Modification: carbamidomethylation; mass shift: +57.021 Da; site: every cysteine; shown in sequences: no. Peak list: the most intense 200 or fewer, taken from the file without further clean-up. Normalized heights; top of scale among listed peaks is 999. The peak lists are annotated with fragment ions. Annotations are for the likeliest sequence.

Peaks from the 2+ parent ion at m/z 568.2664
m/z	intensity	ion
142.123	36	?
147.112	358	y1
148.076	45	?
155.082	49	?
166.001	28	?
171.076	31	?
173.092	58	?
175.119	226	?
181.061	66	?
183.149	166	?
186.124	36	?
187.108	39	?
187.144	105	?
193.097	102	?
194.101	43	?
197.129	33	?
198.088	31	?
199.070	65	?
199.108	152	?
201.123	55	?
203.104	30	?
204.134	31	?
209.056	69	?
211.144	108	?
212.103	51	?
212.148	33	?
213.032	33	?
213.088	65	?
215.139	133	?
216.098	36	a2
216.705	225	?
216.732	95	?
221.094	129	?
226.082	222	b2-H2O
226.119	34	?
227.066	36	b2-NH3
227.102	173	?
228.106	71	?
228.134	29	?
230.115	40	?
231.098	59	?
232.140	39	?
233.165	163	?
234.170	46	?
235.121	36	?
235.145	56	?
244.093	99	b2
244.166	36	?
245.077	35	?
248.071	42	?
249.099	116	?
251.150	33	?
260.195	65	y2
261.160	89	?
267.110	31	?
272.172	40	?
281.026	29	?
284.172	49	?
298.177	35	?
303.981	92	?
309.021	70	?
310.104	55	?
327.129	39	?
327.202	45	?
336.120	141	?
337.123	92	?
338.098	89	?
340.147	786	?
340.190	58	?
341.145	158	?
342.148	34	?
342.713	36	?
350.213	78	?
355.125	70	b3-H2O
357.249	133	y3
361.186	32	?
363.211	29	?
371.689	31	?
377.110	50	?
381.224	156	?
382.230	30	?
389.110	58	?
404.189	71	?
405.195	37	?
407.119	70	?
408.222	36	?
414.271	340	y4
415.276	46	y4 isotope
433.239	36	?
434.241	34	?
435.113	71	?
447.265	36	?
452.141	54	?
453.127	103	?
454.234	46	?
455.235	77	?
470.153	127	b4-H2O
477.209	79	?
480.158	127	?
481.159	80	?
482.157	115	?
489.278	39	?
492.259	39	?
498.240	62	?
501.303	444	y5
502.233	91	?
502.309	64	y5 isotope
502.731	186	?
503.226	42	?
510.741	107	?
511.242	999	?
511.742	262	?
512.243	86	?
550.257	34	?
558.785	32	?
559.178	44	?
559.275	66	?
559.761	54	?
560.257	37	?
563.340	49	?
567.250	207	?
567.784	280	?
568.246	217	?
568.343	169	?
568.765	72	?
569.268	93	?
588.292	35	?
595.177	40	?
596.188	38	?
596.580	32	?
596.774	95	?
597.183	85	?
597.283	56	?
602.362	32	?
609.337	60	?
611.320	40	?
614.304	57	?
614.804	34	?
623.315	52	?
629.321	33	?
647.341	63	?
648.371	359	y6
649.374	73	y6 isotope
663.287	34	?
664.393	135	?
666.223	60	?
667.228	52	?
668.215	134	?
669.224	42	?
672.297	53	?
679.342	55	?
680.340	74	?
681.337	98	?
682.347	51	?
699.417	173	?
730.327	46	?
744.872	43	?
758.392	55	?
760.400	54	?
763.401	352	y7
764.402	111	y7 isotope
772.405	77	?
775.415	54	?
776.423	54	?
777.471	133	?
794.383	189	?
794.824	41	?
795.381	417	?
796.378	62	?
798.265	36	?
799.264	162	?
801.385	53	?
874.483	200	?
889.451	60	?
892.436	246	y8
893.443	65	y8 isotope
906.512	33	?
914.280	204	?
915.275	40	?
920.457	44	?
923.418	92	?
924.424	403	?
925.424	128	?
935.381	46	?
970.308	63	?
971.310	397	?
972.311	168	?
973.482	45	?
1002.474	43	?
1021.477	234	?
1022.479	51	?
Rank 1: ENEDFSGPLK
ID confidence: 99%
Theoretical neutral mass: 1134.5193 Da
Precursor error: -0.9 ppm
Explained intensity: 17%
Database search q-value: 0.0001
Source protein: Nesprin-2 (SYNE2, F1MF78)
Residues: 725-734
Species: Bos taurus
Observed mass: 1134.518 Da
Residues whose order the peaks leave open: E1-N2

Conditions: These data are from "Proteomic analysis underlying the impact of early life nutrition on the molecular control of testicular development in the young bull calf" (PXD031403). Source organism: Bos taurus. The sample: material: testes parenchyma. The peptides result from digestion with trypsin. Fragment spectra were generated by HCD and measured on Q Exactive.